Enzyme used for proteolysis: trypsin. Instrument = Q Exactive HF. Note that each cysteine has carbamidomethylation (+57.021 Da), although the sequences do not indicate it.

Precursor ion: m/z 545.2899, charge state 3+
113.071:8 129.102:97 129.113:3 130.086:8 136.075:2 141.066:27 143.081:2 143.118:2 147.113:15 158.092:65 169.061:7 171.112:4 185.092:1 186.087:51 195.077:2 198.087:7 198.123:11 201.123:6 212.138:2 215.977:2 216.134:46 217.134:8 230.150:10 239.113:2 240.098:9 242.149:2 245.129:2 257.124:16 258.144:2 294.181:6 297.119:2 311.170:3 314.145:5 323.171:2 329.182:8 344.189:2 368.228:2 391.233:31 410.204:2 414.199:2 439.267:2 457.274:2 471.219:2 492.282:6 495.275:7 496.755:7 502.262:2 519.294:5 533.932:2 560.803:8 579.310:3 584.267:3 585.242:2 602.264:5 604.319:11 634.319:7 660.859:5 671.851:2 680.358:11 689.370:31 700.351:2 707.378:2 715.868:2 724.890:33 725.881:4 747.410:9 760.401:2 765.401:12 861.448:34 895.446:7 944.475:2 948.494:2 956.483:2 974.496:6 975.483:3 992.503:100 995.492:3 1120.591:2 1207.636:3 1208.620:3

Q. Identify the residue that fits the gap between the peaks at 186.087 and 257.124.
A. With a residue mass of 71.037, alanine (A) matches the gap of 71.037.

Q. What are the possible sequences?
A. NAAGLSKPSQTSTPFK
Confidence in the match: confident

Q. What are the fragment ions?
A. y_1-H2O 129.102, y_1-NH3 130.086, internal AA 143.081, internal GL-CO 143.118, y_1 147.113, a_2 158.092, b_2-NH3 169.061, internal GL 171.112, internal PS 185.092, b_2 186.087, internal SK-H2O 198.123, internal LS 201.123, internal SK 216.134, internal PF-CO 217.134, b_3-H2O 239.113, b_3-NH3 240.098, internal AGL 242.149, internal PF 245.129, b_3 257.124, internal GLS 258.144, y_2 294.181, b_4-NH3 297.119, b_4 314.145, internal AGLS 329.182, y_3 391.233, b_5-NH3 410.204, internal PSQT 414.199, y_4 492.282, y_9 2+ 496.755, y_10 2+ 560.803, y_5 579.310, y_11 2+ 604.319, y_12 2+ 660.859, y_6 680.358, y_13 2+ 689.370, y_14 2+ 724.890, y_15 2+ 760.401, y_8 895.446, y_9-H2O 974.496, y_9-NH3 975.483, y_9 992.503, y_10 1120.591, y_11 1207.636
Probably mixed in: TKNLDQMLK, 2+, precursor 545.80. Ions: b_2 230.150, b_4 457.274, y_4 519.294, y_5 634.319, y_6 747.410, y_7 861.448